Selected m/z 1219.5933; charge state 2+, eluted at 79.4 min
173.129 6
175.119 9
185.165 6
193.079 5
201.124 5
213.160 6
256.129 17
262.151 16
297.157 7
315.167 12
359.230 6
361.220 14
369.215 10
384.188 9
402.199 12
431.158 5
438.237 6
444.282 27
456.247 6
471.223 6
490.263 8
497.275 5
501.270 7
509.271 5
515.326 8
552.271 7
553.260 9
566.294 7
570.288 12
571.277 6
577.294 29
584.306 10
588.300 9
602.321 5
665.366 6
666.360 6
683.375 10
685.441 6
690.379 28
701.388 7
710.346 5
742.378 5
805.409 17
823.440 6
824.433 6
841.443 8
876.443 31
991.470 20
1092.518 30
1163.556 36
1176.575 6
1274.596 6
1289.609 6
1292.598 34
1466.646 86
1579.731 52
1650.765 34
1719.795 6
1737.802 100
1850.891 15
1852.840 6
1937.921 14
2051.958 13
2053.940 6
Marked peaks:
ion	m/z
y1+	175.119
y2+	262.151
y3+	361.220
y4+	490.263
y5+	577.294
y6+	690.379
y7+	805.409
y8+	876.443
y9+	991.470
y10+	1092.518
y11+	1163.556
y12+	1292.598
y13+	1466.646
y14+	1579.731
y15+	1650.765
y16+	1737.802
y17+	1850.891
y18+	1937.921
y19+	2051.958
b5+	501.270
b6+	588.300
b7+	701.388
y12-H2O+	1274.596
y16-H2O+	1719.795
b3-H2O+	256.129
b4-H2O+	369.215
b6-H2O+	570.288
b6-NH3+	571.277
b7-H2O+	683.375
b9-H2O+	841.443
internal-SI-CO	173.129
internal-SI	201.124
internal-SIN-H2O	297.157
internal-SIN	315.167
internal-SSIN	402.199
Proposed peptide: VSSINSISALC(pam)EATDADISEVSR, 90%
Modifications: propionamide on C11
Chemical formula: C99H168N28O41S
Calculated mass: 2437.1642 Da
Precursor mass error: +3.2 ppm
Share of listed intensity explained: 78%
Bond coverage: 19 of 22
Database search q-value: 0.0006
From protein: UDP-glucose 6-dehydrogenase (UGD, D7FGR7)
Taxon: Ectocarpus siliculosus
Measured neutral mass: 2437.172 Da

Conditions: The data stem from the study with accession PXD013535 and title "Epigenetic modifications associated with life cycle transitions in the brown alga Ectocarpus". Biological source: Ectocarpus siliculosus. The sample: strain: Ec32; material: histones from isolated nuclei; extract: acid-extracted histones, SDS-PAGE gel band, protease digest. Cleaved with trypsin. Tandem mass spectra were obtained on Q Exactive HF-X by means of HCD fragmentation.